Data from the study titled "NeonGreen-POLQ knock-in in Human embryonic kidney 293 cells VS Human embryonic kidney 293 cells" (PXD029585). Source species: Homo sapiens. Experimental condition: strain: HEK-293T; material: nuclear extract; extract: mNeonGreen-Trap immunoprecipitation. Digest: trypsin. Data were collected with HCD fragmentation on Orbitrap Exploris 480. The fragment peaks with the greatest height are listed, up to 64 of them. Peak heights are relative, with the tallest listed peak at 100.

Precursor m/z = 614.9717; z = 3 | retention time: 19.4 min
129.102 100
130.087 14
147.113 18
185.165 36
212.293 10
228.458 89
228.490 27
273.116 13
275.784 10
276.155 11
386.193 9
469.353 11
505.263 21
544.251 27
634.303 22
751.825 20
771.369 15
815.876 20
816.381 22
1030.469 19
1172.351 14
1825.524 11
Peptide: VLKGNTAEGCVHETQEK, 99%
Elemental formula: C76H127N23O28S | Theoretical neutral mass: 1841.8942 Da | Precursor mass error: -0.5 ppm | Bonds covered: 8 of 16 | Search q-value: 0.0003 | From protein: Myb-binding protein 1A (MYBBP1A, Q9BQG0) | Species: Homo sapiens
Fragment annotation:
y1-H2O	129.102
y1-NH3	130.087
y1	147.113
a2	185.165
y2	276.155
y6(2+)	386.193
y4	505.263
y15(3+)	544.251
y5	634.303
y14(2+)	751.825
y6	771.369
y15(2+)	815.876
y15(2+)+i	816.381
y9	1030.469